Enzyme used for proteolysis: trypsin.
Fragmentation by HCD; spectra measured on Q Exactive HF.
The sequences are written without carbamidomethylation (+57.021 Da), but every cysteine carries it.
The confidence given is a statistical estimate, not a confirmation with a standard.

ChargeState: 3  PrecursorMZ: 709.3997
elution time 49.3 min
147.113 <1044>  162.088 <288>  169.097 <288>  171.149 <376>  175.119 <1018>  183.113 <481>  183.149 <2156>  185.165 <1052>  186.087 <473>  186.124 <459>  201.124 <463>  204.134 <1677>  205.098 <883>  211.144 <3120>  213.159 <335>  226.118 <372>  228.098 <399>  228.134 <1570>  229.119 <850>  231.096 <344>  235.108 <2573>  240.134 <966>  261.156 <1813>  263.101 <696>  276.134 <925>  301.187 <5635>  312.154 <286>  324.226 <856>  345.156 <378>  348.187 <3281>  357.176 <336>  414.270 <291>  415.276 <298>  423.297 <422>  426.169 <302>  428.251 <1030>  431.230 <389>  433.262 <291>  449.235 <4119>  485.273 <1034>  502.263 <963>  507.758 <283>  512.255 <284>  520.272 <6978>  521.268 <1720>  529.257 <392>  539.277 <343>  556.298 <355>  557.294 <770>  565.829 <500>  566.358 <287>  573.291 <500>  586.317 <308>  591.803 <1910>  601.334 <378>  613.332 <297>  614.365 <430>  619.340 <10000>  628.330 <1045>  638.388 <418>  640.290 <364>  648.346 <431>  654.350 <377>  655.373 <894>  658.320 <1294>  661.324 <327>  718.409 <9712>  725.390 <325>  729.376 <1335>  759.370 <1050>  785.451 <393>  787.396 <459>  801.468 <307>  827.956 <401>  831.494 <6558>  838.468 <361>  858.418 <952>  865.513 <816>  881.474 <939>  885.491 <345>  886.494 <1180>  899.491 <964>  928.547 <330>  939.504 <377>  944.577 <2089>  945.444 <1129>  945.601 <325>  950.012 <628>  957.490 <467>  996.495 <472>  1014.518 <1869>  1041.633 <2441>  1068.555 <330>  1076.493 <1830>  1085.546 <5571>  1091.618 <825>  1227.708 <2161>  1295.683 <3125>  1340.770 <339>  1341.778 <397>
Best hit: GAVETAEKLDAPLIVVATSGGK (very high, 99%)
Mods: none; Elemental formula: C93H160N24O32; Monoisotopic mass: 2125.1630 Da; Precursor mass error: +6.7 ppm; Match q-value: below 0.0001
Marked peaks:
y1 147.113
internal AP 169.097
internal PL-CO 183.149
internal IV-CO 185.165
y2-H2O 186.124
internal VE-CO 201.124
y2 204.134
internal PL 211.144
internal IV 213.159
b3 228.134
internal VE 229.119
internal ET 231.096
y3 261.156
internal PLI 324.226
y4 348.187
b4 357.176
internal PLIV 423.297
internal KLDA 428.251
y5 449.235
y6-H2O 502.263
b10++ 507.758
y6 520.272
b6 529.257
b12++ 591.803
y7-H2O 601.334
y7 619.340
b7-H2O 640.290
b13++ 648.346
y8 718.409
y9 831.494
b9-H2O 881.474
b9 899.491
y10 944.577
b10-H2O 996.495
b10 1014.518
y11 1041.633
b11 1085.546
b13 1295.683
y14 1340.770
y14 13C 1341.778